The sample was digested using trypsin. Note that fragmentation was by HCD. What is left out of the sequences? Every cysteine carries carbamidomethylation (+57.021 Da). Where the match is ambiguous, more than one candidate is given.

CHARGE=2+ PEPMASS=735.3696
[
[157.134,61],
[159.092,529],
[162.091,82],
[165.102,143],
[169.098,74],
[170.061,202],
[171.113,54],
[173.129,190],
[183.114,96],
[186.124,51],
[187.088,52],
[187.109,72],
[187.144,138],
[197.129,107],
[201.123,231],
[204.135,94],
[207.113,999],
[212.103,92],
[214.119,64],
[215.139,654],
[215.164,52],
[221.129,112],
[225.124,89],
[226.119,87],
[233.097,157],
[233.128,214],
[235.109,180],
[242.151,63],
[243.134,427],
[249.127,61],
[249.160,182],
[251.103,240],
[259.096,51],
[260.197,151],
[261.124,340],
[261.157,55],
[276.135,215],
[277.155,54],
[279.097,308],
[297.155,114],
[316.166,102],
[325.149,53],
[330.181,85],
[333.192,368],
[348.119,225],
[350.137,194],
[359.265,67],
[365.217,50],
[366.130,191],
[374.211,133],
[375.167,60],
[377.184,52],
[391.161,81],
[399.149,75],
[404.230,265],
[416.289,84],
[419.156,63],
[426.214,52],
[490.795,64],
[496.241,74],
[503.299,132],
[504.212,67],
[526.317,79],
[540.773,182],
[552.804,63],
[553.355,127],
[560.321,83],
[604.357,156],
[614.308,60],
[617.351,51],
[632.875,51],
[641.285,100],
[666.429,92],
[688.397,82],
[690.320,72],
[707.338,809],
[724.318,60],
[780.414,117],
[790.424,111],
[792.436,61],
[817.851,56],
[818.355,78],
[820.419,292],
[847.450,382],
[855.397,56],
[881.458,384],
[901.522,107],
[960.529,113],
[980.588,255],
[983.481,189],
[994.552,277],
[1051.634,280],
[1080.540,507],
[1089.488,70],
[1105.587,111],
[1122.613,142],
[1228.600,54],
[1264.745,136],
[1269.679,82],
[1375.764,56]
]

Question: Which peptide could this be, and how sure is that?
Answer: ELFPYLPNYEGK, high, 99%

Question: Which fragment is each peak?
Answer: y2-H2O (186.124); y2-NH3 (187.109); y2 (204.135); a2 (215.139); b2-H2O (225.124); b2 (243.134); int PYL (374.211); int PNY (375.167); y4 (496.241); int PNYE (504.212); y9++ (540.773); y10++ (614.308); y6 (707.338); y7 (820.419); y8 (983.481); y9 (1080.540)
Further peaks fit a co-eluting peptide: SFDVNKPGEDIETLQGGVAGGSILHGVLK (4+), giving b2 (235.109); y2 (260.197); b3 (350.137); y3 (359.265); y4 (416.289); y6 (666.429); y10 (980.588); y11 (1051.634); b10 (1089.488); y14 (1264.745)